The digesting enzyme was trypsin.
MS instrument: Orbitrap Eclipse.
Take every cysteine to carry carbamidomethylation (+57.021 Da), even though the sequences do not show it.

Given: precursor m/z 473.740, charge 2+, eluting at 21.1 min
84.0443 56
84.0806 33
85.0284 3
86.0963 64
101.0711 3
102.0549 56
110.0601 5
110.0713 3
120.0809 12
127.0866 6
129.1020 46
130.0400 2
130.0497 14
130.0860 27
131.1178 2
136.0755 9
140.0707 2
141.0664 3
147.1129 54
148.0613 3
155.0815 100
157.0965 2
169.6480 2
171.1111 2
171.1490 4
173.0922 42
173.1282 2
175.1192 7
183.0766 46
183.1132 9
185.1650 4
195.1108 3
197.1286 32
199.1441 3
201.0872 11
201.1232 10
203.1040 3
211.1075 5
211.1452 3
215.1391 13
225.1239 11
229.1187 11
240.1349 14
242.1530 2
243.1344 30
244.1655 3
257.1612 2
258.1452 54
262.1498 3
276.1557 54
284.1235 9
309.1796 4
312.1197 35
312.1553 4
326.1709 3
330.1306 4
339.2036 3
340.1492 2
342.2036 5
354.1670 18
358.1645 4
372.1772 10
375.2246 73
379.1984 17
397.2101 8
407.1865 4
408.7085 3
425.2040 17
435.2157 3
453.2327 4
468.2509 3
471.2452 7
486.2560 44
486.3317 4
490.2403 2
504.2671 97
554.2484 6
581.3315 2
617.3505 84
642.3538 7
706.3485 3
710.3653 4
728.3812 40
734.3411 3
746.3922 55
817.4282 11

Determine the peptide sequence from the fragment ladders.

The 2+ precursor at m/z 473.740 corresponds to a neutral mass of 945.465 Da.

In the y series, reading runs from the C-terminus and begins at water plus a proton (19.018):
y1 147.1129: +128.0951 = K
y2 276.1557: +129.0428 = E
y3 375.2246: +99.0689 = V
y4 504.2671: +129.0425 = E
y5 617.3505: +113.0834 = L/I
y6 746.3922: +129.0417 = E
y7 817.4282: +71.0360 = A
The gap from the last y ion to the whole peptide (MH+) is 129.04, which corresponds to E

We read the b series from the N-terminus, starting from a proton (1.007):
b2 201.0872: +200.0799 = a mass that would fit A + E
b3 330.1306: +129.0434 = E

Match: EAELEVEK, calculated mass 945.465 Da. The steps do not tell L from I, so the letters chosen there are not shown by the ladders.

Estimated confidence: secure, 99%
Explained peaks:
  84.0443 imm(E-H2O)
  84.0806 imm(K-NH3)
  86.0963 imm(L/I)
  102.0549 a1
  129.1020 y1-H2O
  130.0860 y1-NH3
  147.1129 y1
  173.0922 a2
  183.0766 b2-H2O
  201.0872 b2
  201.1232 int(EV-CO)
  211.1075 int(EV-H2O)
  215.1391 int(EL-CO)
  225.1239 int(EL-H2O)
  229.1187 int(EV)
  243.1344 int(EL)
  258.1452 y2-H2O
  276.1557 y2
  309.1796 y5++
  312.1197 b3-H2O
  330.1306 b3
  342.2036 int(LEV)
  354.1670 int(ELE-H2O)
  372.1772 int(ELE)
  375.2246 y3
  425.2040 b4-H2O
  471.2452 int(ELEV)
  486.2560 y4-H2O
  504.2671 y4
  554.2484 b5-H2O
  617.3505 y5
  728.3812 y6-H2O
  746.3922 y6
  817.4282 y7